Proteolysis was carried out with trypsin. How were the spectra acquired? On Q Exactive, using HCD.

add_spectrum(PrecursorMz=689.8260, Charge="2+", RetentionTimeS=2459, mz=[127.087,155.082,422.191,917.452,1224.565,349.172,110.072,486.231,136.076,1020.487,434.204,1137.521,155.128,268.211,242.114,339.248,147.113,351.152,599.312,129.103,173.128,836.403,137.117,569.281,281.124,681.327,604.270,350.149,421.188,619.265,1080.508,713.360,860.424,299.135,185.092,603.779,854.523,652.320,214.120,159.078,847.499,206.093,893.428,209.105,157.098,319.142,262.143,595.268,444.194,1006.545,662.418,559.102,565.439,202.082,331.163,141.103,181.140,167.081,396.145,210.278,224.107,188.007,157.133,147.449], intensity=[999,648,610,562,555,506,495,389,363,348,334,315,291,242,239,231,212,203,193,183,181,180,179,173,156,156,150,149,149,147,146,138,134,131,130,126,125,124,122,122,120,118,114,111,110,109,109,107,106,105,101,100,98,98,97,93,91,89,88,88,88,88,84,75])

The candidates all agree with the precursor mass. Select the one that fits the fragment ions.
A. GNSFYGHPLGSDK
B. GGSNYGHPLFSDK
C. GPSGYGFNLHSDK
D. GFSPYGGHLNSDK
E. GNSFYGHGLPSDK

C. Matches among the b and y ions: 3 for A, 4 for B, 16 for C, 4 for D and 3 for E.

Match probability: 99%
Fragment annotation: immonium H = 110.072; a2 = 127.087; y1-H2O = 129.103; immonium Y = 136.076; y1 = 147.113; b2 = 155.082; int. PS-CO = 157.098; int. PS-H2O = 167.081; int. PS = 185.092; a3 = 214.120; b3-H2O = 224.107; b3 = 242.114; y2 = 262.143; b4-H2O = 281.124; b4 = 299.135; int. GFN = 319.142; y3-H2O = 331.163; y3 = 349.172; b5-H2O = 444.194; y4 = 486.231; y10^2 = 569.281; y5 = 599.312; y11-H2O^2 = 603.779; y11-NH3^2 = 604.270; y6 = 713.360; y7 = 860.424; b9 = 893.428; y8 = 917.452; y9 = 1080.508; y10 = 1137.521; y11 = 1224.565